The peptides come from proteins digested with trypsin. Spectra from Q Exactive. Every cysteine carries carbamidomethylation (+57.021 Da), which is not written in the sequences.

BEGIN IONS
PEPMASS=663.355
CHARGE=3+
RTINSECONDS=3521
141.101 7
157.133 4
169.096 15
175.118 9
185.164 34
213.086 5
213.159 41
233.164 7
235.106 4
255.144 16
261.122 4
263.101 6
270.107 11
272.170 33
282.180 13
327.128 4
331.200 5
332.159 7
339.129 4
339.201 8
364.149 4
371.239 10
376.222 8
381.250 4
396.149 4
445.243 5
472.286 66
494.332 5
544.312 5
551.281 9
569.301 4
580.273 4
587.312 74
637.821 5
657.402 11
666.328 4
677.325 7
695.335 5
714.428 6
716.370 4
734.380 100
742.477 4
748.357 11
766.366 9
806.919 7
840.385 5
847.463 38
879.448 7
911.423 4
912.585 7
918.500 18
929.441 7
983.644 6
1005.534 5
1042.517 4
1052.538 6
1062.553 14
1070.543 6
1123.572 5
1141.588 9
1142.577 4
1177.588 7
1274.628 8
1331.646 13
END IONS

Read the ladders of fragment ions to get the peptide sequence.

For the precursor at m/z 663.355 in charge state 3+, the neutral mass is 1987.043 Da.

y series, read from the C-terminus, starting from water plus a proton (19.018):
y1 175.118: +156.100 = R
y2 272.170: +97.052 = P
y3 371.239: +99.069 = V
y4 472.286: +101.047 = T
y5 587.312: +115.026 = D
y6 734.380: +147.068 = F
y7 847.463: +113.083 = L/I
y8 918.500: +71.037 = A
y9 1005.534: +87.034 = S
y10 1062.553: +57.019 = G
y11 1177.588: +115.035 = D
y12 1274.628: +97.040 = P
y13 1331.646: +57.018 = G
Last y ion to MH+: 656.40 = a gap, not read here

b series, reading in from the N-terminus, initial value a proton (1.007):
b2 213.159: +212.152 = a gap that fits L/I + V (order open)
b3 376.222: +163.063 = Y
b5 544.312: +168.090 = a gap that fits A + P (order open)
b6 657.402: +113.090 = L/I
b 1070.543: +413.141 = a gap, not read here
b 1141.588: +71.045 = A

These singly charged ions give only part of the sequence: <gap 212.152>Y<gap 168.090>LGPDGSALFDTVPR. Each L may be isoleucine.

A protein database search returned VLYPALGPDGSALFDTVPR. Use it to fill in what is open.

VL accounts for the 212.152 gap (calc. 212.152).
PA accounts for the 168.090 gap (calc. 168.090).
Total: 1987.041 Da calculated, 1987.043 Da from the precursor.

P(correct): 0.99
Assigned peaks: 175.118 = y1, 272.170 = y2, 371.239 = y3, 472.286 = y4, 587.312 = y5, 734.380 = y6, 847.463 = y7, 918.500 = y8, 1005.534 = y9, 1062.553 = y10, 1177.588 = y11, 1274.628 = y12, 637.821 = y12++, 1331.646 = y13, 666.328 = y13++, 806.919 = y16++, 213.159 = b2, 376.222 = b3, 544.312 = b5, 657.402 = b6, 1070.543 = b11, 1141.588 = b12, 255.144 = y2-NH3, 569.301 = y5-H2O, 716.370 = y6-H2O, 879.448 = y17-H2O++, 1052.538 = b11-H2O, 1123.572 = b12-H2O, 185.164 = a2, 141.101 = internal PA-CO, 169.096 = internal PA, 213.086 = internal PD, 235.106 = internal FD-CO, 261.122 = internal YP, 263.101 = internal FD, 270.107 = internal GPD, 282.180 = internal PAL, 327.128 = internal GPDG, 332.159 = internal YPA, 339.201 = internal PALG, 364.149 = internal FDT, 445.243 = internal LYPA, 551.281 = internal PALGPD